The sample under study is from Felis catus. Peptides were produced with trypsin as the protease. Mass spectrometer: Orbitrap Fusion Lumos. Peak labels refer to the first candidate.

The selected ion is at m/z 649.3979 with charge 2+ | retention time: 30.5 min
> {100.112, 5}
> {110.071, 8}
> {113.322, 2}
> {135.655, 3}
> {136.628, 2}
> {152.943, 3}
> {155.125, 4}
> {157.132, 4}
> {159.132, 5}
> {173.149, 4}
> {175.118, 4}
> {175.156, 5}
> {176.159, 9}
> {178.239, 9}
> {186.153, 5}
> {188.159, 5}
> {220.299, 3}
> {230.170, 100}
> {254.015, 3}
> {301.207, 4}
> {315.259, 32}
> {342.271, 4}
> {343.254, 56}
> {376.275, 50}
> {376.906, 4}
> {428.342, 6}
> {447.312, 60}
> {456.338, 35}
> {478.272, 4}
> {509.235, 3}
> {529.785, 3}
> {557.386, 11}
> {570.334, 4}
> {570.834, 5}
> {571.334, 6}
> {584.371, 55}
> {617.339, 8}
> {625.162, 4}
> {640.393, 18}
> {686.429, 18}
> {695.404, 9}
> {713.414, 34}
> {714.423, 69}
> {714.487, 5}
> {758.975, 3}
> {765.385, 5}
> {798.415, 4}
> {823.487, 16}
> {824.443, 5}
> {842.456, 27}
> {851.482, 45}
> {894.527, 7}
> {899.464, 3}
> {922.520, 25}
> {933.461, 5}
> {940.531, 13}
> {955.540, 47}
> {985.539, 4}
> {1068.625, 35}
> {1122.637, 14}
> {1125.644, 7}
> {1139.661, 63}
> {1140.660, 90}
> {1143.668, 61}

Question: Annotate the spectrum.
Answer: {"H immonium": 110.071, "tag ion": 230.170, "a1": 315.259, "b1": 343.254, "y1": 376.275, "a2": 428.342, "y2": 447.312, "b2": 456.338, "y6++": 478.272, "internal LEEH": 509.235, "a3": 557.386, "y3": 584.371, "parent-H2O++": 640.393, "a4": 686.429, "y4-H2O": 695.404, "y4": 713.414, "b4": 714.423, "a5": 823.487, "y5-H2O": 824.443, "y5": 842.456, "b5": 851.482, "a6": 894.527, "b6": 922.520, "y6": 955.540}

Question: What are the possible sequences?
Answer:
1) (+229.16)-LLEEHAK(+229.16) | 0.99

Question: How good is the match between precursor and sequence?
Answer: With a calculated m/z of 649.3976, the error comes to +0.4 ppm.

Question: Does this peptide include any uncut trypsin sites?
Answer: None were missed.

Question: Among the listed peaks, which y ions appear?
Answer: y1, y2, y3, y4, y5 and y6.